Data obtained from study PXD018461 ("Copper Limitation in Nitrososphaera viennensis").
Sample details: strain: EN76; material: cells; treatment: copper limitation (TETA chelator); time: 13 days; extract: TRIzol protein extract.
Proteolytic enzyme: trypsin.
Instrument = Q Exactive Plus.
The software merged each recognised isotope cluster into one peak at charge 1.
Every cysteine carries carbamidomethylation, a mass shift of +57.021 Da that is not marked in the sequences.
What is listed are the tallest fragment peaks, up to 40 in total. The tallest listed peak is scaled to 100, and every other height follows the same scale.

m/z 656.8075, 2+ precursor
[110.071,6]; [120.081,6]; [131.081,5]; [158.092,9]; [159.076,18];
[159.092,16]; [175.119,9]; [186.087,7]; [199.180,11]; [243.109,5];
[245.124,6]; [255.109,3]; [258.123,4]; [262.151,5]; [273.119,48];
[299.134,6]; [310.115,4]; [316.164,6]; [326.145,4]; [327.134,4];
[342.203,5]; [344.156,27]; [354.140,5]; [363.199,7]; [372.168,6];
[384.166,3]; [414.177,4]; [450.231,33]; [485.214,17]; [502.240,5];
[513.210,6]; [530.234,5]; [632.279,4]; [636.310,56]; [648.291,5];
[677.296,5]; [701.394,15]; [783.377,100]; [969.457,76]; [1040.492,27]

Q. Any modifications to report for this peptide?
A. No reportable modification.

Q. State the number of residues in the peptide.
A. 11 residues long.

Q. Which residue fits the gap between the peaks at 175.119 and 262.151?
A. A difference of 87.032 is observed; it matches serine (S), residue mass 87.032.

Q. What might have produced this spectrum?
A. {"TGNAWFWSTSR": "99%"}

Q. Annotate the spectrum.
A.
* 120.081 = imm. F
* 131.081 = a2
* 158.092 = y1-NH3
* 159.076 = b2
* 159.092 = imm. W
* 175.119 = y1
* 186.087 = internal-NA
* 243.109 = internal-GNA
* 245.124 = a3
* 255.109 = b3-H2O
* 258.123 = internal-AW
* 262.151 = y2
* 273.119 = b3
* 316.164 = a4
* 326.145 = b4-H2O
* 344.156 = b4
* 363.199 = y3
* 372.168 = internal-NAW
* 450.231 = y4
* 502.240 = a5
* 513.210 = b5-NH3
* 530.234 = b5
* 636.310 = y5
* 648.291 = precursor-NH3²⁺
* 783.377 = y6
* 969.457 = y7
* 1040.492 = y8